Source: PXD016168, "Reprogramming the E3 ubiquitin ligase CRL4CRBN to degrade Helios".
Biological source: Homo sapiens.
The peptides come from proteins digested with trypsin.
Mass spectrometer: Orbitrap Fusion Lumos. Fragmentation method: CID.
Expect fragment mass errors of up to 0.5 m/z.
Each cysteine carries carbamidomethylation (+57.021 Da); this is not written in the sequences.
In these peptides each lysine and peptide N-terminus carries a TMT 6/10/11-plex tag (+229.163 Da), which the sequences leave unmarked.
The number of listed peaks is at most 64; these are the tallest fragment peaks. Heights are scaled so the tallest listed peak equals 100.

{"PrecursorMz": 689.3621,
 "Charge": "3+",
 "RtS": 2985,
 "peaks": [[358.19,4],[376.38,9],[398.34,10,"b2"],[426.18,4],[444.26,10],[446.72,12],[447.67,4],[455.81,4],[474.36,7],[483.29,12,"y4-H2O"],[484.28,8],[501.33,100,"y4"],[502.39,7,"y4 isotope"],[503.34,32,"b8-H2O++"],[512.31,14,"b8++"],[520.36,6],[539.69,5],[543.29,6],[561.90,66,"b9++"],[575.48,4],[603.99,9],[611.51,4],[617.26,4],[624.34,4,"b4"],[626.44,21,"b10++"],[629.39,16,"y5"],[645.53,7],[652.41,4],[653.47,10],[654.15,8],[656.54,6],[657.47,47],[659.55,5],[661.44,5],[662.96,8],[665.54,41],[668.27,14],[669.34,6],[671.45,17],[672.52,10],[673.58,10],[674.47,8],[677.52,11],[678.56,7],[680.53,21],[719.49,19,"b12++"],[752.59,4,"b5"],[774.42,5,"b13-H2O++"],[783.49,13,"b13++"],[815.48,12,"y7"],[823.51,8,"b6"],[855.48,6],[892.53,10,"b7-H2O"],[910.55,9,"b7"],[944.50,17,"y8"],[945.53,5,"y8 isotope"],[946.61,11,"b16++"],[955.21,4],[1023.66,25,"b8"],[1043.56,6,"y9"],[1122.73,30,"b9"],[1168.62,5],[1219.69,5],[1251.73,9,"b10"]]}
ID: PAPEQASLVEEGQPQTR - confident, 99%
PTMs: only the fixed ones
Theoretical neutral mass: 2065.0643 Da
Error: +0.1 ppm
Intensity explained: 56%
Cleavages seen: 11 of 16
Taxon: Homo sapiens
Observed mass: 2065.064 Da
Residues the ladder does not order: P1-A2, P3-E4, E11-G12, P14-T16